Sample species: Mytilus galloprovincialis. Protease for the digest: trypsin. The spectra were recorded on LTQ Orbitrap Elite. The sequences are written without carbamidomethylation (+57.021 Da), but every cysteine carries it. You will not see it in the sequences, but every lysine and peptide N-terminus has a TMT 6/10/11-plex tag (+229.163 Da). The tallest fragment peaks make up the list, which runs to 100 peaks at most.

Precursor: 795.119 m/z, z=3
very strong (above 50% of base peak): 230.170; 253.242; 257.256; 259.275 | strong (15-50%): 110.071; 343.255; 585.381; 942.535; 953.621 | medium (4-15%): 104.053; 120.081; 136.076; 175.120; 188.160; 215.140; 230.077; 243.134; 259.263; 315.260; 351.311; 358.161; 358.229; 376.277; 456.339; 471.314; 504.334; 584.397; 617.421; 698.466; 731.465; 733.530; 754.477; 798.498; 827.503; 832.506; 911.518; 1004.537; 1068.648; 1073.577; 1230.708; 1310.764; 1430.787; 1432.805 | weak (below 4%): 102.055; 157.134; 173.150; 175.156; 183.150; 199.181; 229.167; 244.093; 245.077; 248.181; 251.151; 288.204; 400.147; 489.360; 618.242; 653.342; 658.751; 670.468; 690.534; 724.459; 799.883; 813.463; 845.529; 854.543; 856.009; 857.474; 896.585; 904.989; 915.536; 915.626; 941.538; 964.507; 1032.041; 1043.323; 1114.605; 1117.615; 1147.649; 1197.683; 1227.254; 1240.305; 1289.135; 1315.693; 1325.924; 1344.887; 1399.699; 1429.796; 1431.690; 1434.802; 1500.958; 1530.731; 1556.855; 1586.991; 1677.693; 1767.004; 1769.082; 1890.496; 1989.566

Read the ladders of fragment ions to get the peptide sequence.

For precursor m/z 795.119 and charge 3+: neutral mass 2382.335 Da.

Starting from water plus a proton (19.018), the y series reads from the C-terminus:
y1 376.277: +357.259 = K(+229.16)
y2 733.530: +357.253 = K(+229.16)
y3 896.585: +163.055 = Y
y4 953.621: +57.036 = G
y5 1068.648: +115.027 = tentatively D
y6 1197.683: +129.035 = E
y7 1310.764: +113.081 = L/I
Step from the final y ion to the whole peptide (MH+): 1072.58 = a gap of unknown composition

The b series goes from the N-terminus, and its starting value is a proton (1.007):
b1 343.255: +342.248 = L/I with the terminal +229.16
b2 456.339: +113.084 = L/I
b3 585.381: +129.042 = E
b4 698.466: +113.085 = L/I
b5 827.503: +129.037 = E
b6 942.535: +115.032 = D
b7 1073.577: +131.042 = M
b9 1315.693: +242.116 = a gap, perhaps E + L/I, or N + Q

Result: LLELEDMLE[115.027]GYKK, incomplete where a mass is shown. I and L are not distinguished.

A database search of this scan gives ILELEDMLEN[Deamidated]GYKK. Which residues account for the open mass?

- N[Deamidated]: calculated 115.027, observed 115.027
Peptide mass: 2382.332 Da (calculated).

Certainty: 0.99
Interpreted peaks: 230.170 -> tag ion | 942.535 -> b6 | 585.381 -> b3 | 953.621 -> y4 | 343.255 -> b1 | 376.277 -> y1 | 315.260 -> a1 | 1073.577 -> b7 | 698.466 -> b4 | 456.339 -> b2 | 1068.648 -> y5 | 1004.537 -> b13²⁺ | 733.530 -> y2 | 1310.764 -> y7 | 104.053 -> imm M | 827.503 -> b5 | 136.076 -> imm Y | 358.161 -> internal-LED | 102.055 -> imm E | 1197.683 -> y6 | 1315.693 -> b9 | 1556.855 -> y9 | 670.468 -> a4 | 896.585 -> y3 | 964.507 -> y12²⁺